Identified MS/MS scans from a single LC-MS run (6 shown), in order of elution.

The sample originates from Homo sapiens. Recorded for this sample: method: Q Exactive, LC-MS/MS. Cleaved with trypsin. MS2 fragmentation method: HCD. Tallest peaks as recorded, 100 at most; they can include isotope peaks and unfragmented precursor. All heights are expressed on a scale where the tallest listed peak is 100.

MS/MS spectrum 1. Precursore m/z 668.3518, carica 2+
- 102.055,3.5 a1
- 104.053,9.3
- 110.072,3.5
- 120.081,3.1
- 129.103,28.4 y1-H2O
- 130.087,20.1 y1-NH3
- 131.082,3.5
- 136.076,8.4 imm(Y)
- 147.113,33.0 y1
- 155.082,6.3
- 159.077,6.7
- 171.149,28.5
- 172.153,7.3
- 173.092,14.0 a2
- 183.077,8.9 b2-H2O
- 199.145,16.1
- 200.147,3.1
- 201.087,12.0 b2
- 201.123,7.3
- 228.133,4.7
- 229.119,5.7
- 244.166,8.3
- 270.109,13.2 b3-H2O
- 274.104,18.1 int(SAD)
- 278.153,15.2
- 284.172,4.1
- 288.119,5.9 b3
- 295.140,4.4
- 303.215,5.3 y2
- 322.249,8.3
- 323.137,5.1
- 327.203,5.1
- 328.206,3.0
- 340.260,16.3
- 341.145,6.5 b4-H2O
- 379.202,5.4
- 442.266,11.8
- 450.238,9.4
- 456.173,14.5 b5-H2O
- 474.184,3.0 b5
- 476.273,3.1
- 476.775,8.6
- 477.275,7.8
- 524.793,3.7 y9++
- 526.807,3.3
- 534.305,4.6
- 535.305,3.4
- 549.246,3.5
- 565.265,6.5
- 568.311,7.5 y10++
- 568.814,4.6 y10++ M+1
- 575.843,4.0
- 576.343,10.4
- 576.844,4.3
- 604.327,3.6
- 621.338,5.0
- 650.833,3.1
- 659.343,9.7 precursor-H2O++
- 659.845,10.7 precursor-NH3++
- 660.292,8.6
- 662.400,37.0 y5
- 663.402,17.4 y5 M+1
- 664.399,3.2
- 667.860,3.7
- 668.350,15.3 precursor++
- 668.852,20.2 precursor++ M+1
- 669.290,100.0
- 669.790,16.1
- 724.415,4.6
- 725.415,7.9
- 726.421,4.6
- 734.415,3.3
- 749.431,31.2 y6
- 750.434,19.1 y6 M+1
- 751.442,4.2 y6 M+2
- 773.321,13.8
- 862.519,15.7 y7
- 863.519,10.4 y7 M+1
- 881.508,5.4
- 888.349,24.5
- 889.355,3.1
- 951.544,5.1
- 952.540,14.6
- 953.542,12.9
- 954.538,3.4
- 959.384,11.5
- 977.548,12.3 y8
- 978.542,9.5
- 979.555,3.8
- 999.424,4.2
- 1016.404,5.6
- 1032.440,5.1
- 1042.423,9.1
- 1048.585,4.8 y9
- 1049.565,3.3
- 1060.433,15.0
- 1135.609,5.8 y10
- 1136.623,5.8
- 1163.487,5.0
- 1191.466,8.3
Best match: EASADLSPYVRK (confidence 99%)
Residues the ladder does not order: E1-A2, P8-V10

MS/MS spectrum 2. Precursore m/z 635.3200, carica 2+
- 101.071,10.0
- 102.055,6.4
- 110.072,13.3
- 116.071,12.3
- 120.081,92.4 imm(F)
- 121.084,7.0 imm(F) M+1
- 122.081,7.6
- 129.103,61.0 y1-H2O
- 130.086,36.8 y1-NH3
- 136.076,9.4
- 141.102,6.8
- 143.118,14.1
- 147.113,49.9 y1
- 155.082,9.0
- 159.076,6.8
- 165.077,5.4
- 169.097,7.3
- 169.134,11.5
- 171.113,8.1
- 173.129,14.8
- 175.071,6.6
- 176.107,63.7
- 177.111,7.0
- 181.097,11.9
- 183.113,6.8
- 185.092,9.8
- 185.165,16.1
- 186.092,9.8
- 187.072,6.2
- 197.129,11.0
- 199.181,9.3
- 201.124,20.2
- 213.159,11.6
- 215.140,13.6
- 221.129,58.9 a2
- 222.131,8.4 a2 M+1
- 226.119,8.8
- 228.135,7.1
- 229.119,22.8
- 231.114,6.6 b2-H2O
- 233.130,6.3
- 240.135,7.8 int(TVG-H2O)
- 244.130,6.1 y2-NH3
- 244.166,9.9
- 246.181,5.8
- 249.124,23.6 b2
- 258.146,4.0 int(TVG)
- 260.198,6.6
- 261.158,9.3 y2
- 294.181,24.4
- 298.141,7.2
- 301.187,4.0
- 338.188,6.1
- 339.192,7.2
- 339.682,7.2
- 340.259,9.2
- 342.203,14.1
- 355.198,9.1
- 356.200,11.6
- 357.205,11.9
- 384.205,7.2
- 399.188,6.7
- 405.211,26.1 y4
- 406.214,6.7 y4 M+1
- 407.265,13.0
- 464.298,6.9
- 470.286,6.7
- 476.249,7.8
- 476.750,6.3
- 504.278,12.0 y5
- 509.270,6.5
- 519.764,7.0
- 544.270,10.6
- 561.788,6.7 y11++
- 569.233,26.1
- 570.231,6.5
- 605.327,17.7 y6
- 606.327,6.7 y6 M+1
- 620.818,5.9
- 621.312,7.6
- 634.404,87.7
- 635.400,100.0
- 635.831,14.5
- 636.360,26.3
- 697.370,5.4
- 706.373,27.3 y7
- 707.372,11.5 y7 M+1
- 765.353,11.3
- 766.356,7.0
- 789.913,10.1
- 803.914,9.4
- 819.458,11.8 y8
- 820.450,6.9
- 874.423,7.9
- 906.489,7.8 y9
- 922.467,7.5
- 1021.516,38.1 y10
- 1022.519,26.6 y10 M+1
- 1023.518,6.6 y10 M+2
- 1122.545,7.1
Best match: FTN(deam)SLTTVGSNK (confidence 99%)
Residues the ladder does not order: G9-S10

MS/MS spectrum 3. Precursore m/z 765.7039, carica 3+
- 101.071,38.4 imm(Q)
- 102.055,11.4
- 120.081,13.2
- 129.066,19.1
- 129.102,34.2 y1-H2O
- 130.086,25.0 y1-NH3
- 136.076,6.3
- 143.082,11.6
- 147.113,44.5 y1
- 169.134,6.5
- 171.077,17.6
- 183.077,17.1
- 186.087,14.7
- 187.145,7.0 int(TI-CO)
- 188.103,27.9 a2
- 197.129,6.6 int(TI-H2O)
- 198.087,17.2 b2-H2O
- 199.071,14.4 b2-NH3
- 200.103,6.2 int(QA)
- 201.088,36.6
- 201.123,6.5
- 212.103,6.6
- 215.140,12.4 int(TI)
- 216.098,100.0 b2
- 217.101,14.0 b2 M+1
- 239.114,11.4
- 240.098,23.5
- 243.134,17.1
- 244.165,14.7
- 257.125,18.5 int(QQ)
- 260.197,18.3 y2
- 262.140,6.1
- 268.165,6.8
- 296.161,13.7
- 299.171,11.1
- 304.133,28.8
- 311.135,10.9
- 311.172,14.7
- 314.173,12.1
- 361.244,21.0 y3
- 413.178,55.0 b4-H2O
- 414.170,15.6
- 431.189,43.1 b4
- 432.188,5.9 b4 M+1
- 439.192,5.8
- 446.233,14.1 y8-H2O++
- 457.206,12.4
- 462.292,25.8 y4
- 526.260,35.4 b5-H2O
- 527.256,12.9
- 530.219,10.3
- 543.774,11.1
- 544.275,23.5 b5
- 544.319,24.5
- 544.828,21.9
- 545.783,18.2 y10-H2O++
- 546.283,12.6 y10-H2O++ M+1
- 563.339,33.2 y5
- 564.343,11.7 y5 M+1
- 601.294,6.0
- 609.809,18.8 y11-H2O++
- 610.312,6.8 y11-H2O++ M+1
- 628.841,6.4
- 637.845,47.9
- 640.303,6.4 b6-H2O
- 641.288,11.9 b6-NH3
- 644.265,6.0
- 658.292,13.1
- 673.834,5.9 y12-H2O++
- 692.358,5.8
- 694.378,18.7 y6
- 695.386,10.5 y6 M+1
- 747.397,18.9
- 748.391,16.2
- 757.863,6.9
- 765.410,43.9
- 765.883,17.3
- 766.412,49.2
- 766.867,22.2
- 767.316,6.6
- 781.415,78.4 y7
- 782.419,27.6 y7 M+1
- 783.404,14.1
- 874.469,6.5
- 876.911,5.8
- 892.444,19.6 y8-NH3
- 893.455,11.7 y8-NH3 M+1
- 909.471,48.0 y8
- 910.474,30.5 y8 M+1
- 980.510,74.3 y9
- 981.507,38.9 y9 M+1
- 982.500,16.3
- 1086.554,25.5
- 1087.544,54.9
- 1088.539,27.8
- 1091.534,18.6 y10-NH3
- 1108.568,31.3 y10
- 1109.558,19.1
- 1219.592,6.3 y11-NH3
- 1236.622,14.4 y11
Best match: NTNTINN(deam)GTQQQAQSMTTTIK (confidence 90%) / NTNTINNGTQ(deam)QQAQSMTTTIK (confidence 5%)
Positional isomers that this scan does not fully resolve.
Residues the ladder does not order: N1-T2, N3-T4, N6-Q10

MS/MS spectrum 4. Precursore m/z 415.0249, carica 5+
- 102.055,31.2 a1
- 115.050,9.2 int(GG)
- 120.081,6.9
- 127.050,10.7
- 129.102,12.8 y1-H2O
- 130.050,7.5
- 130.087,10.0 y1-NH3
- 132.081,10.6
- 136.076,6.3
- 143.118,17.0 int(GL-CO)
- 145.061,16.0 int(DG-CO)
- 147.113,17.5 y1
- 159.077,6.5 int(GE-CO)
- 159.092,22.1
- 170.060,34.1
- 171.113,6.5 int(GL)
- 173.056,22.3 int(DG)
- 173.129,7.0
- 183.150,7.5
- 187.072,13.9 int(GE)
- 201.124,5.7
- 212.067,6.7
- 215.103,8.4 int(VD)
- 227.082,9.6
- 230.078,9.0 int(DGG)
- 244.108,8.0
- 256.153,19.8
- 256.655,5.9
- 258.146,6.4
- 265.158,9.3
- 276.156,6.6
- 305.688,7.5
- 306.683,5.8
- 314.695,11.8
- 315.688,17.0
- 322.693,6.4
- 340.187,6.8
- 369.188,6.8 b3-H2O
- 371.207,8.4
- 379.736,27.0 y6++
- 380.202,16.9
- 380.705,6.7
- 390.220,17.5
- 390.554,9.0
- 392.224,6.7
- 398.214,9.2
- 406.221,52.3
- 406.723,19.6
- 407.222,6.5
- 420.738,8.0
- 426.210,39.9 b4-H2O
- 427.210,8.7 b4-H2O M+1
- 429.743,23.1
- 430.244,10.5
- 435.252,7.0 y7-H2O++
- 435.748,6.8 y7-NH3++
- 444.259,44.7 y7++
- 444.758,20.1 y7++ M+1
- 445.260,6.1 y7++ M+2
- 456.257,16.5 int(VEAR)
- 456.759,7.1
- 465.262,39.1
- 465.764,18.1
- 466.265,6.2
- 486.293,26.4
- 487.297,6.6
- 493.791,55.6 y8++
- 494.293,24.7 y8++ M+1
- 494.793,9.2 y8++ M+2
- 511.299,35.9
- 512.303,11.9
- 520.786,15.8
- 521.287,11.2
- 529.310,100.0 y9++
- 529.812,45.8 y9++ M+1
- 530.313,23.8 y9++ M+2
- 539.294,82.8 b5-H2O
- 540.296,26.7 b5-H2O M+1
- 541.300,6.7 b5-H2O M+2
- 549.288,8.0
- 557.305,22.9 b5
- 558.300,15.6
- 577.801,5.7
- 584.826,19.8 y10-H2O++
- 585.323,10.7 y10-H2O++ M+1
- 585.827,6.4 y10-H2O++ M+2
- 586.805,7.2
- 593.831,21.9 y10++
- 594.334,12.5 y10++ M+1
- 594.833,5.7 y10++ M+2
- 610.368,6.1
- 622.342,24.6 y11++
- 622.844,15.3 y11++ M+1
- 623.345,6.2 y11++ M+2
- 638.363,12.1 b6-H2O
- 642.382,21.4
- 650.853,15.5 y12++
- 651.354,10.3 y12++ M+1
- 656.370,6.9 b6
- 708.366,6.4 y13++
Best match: ETRGLVDGGEAVEARLRDK (confidence 99%)
Residues the ladder does not order: E1-L5, A14-D18

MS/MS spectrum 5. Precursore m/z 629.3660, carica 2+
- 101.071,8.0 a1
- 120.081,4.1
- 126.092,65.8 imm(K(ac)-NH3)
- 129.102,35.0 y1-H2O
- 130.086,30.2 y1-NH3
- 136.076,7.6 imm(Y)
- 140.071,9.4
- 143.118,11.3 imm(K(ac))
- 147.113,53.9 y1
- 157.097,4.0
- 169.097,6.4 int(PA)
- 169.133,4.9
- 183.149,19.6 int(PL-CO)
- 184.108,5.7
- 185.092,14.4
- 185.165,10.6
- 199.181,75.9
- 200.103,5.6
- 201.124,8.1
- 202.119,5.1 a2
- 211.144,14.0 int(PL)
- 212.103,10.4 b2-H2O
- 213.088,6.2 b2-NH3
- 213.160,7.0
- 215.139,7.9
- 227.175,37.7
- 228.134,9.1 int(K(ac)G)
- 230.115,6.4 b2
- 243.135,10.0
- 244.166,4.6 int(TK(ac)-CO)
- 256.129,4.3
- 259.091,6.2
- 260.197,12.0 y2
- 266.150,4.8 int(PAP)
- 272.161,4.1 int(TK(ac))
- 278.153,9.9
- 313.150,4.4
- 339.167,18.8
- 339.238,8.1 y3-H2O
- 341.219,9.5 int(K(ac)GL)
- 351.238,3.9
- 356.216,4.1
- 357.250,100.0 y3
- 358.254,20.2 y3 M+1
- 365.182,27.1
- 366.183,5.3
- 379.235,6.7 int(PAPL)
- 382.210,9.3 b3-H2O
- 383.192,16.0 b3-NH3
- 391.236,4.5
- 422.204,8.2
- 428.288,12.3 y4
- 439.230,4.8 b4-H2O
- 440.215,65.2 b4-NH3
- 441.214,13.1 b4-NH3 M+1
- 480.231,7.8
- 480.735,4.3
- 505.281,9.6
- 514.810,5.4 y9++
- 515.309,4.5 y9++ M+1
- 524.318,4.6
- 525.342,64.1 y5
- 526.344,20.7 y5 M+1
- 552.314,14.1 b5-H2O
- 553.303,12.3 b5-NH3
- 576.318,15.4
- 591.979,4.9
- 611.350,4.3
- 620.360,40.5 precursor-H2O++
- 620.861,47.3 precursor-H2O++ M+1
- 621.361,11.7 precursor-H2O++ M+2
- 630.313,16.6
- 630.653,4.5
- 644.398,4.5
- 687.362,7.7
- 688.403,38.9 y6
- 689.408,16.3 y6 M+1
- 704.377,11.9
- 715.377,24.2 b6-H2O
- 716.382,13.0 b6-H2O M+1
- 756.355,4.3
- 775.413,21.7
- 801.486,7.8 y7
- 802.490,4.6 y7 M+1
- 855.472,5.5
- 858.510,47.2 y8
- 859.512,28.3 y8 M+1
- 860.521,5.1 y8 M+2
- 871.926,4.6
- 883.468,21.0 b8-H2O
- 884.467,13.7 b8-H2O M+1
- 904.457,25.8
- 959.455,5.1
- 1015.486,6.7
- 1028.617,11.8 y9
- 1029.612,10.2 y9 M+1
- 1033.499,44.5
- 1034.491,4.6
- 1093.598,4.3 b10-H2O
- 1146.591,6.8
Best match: QTK(ac)GLYPAPLK (confidence 99%)
Residues the ladder does not order: Q1-T2
Probably mixed in: LLEEAQANIMK/2 at m/z 630.34, with b2 227.175, y2 278.153, b3 356.216, y3 391.236, y4 505.281, y5 576.318, y6 704.377, y7 775.413, y8 904.457, y9 1033.499, y10 1146.591

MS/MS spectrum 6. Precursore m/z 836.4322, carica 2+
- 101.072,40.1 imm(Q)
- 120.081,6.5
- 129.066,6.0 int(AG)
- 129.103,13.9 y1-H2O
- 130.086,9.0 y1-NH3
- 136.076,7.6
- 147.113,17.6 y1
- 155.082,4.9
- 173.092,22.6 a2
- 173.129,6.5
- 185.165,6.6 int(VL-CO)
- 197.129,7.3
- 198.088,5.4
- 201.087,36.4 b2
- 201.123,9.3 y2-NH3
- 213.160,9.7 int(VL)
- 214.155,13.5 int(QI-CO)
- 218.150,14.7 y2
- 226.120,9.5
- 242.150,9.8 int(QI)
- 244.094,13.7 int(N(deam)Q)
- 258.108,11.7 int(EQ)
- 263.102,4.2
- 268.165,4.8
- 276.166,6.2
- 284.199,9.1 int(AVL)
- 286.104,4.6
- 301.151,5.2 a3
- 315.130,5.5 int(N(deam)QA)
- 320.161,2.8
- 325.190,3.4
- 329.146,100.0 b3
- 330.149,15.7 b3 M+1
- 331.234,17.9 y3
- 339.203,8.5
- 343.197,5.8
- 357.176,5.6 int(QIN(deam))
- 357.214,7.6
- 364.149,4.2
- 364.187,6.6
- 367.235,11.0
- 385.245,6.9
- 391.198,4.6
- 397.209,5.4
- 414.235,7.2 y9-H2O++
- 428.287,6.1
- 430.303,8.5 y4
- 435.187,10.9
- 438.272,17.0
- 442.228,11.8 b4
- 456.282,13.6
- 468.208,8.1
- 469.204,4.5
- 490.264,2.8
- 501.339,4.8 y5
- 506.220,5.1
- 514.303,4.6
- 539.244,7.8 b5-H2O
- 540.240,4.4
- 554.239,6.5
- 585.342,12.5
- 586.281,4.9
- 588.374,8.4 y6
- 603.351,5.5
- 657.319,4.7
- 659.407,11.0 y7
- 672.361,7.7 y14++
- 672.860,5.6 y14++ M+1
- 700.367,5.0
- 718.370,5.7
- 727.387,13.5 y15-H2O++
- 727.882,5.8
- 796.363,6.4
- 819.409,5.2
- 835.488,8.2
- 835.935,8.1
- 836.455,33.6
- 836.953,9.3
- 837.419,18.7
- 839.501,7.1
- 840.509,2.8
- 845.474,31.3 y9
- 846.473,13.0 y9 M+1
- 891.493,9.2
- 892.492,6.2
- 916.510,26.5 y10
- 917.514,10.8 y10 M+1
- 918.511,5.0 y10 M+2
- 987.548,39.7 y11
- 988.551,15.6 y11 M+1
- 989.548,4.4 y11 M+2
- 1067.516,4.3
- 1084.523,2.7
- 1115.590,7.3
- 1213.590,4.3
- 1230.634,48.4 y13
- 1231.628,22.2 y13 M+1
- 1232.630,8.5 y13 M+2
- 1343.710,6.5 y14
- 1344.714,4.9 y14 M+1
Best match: AEQIN(deam)QAAGEASAVLAK (confidence 95%) / AEQINQ(deam)AAGEASAVLAK (confidence 5%)
Positional isomers that this scan does not fully resolve.
Residues the ladder does not order: A1-E2, N5-Q6, G9-E10